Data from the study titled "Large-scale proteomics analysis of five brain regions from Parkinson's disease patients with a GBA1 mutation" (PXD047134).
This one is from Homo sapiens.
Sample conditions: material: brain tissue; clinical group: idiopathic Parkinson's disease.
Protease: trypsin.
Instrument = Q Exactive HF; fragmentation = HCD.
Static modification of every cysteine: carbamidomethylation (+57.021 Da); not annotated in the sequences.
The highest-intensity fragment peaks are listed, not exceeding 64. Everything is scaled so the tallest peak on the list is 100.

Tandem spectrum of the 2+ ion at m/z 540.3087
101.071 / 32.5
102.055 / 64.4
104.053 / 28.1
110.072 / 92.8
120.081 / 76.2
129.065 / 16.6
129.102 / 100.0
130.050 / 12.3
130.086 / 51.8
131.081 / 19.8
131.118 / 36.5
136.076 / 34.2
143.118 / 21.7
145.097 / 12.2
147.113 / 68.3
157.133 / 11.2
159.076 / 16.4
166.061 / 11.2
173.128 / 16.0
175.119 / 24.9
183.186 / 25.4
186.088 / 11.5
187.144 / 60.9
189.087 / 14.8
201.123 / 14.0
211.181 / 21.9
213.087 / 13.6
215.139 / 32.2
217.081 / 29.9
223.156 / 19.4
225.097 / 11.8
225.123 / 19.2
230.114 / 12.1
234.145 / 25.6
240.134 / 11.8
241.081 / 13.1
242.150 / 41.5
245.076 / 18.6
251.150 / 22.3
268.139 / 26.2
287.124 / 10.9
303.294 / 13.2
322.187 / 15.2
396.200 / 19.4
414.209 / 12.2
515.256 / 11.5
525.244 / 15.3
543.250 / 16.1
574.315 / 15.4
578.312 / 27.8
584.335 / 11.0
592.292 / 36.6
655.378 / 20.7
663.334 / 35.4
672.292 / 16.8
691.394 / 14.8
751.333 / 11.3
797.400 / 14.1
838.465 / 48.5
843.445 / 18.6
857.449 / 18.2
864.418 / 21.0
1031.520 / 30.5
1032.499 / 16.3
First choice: LQFISSGLSK, 0.99
Modified residues: none | Explained intensity: 30% | Backbone bonds with an ion: 5 of 9 | From protein: Aconitate hydratase, mitochondrial (ACO2, Q99798) | Position in protein: 108-117 | Taxon: Homo sapiens | Observed mass: 1078.603 Da | Cleavage: one end was not made by the enzyme | Residues the ladder does not order: L1-Q2, S5-L8
Peak identities:
101.071 → imm. Q
120.081 → imm. F
129.102 → y1-H2O
130.086 → y1-NH3
147.113 → y1
225.123 → b2-NH3
234.145 → y2
242.150 → b2
578.312 → y6
691.394 → y7
838.465 → y8